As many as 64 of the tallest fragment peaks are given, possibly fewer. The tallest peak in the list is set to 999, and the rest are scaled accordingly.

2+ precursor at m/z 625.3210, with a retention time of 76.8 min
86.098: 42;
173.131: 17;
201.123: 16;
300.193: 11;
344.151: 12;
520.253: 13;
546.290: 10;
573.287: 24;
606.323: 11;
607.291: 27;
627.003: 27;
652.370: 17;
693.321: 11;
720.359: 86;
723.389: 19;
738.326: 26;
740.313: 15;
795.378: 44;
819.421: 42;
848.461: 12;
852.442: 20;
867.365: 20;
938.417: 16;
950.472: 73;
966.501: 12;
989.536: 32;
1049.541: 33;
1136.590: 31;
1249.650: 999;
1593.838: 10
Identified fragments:
imm. L/I 86.098
a2 173.131
b2 201.123
b3 300.193
y5 573.287
y6 720.359
y7 819.421
y8 950.472
y9 1049.541
prec 1249.650
Best hit: SLVMVFGHGFR
Confidence in the match: 0.90
Mods: none | Precursor error: -13.0 ppm | Matched intensity: 78% | Taxon: Pseudomonas fluorescens | Neutral mass: 1248.627 Da | Order not fixed by the main ion series: S1-L2, G7-R11

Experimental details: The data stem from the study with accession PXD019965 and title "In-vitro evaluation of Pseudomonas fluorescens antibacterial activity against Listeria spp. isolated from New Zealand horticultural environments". Species sampled: Pseudomonas fluorescens. Conditions of this sample: material: cells; medium: BHI broth; time: 24 h growth; extract: whole-cell lysate, tryptic digest. The digest was prepared with trypsin. The mass spectrometer was TripleTOF 6600.